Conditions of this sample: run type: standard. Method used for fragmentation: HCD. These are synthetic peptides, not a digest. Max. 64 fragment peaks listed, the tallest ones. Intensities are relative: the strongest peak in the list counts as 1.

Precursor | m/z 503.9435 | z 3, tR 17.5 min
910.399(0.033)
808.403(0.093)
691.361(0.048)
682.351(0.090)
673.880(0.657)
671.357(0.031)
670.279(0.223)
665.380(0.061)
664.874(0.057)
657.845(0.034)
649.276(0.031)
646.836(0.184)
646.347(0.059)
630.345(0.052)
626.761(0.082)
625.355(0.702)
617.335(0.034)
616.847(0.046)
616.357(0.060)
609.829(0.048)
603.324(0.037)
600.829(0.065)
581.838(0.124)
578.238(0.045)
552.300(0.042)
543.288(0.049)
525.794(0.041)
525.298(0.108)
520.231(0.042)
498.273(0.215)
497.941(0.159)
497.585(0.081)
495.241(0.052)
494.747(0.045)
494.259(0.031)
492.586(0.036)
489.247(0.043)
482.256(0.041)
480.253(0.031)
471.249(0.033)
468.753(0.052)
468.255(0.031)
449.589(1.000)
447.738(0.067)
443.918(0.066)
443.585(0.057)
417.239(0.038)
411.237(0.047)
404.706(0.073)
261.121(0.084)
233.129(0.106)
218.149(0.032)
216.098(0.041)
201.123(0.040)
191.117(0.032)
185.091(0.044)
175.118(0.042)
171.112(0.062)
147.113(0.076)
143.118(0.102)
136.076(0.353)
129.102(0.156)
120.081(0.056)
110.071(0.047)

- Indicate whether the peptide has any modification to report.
  No, none to report.

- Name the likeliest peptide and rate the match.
  YPSLLKHQSTHAK
Confidence: confident

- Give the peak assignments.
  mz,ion
110.071,Imm-H
129.102,y1-H2O
136.076,Imm-Y
147.113,y1
185.091,internal PS
201.123,y2-NH3
216.098,internal QS
218.149,y2
233.129,a2
261.121,b2
404.706,y7++
411.237,b7-H2O++
417.239,y11+++
449.589,y12+++
468.753,y8++
497.941,p-H2O+++
498.273,p-NH3+++
525.298,y9++
543.288,y5
581.838,y10++
616.357,y11-H2O++
616.847,y11-NH3++
625.355,y11++
646.836,b11++
664.874,y12-H2O++
665.380,y12-H2O++ 13C
671.357,y6
673.880,y12++
682.351,b12++
808.403,y7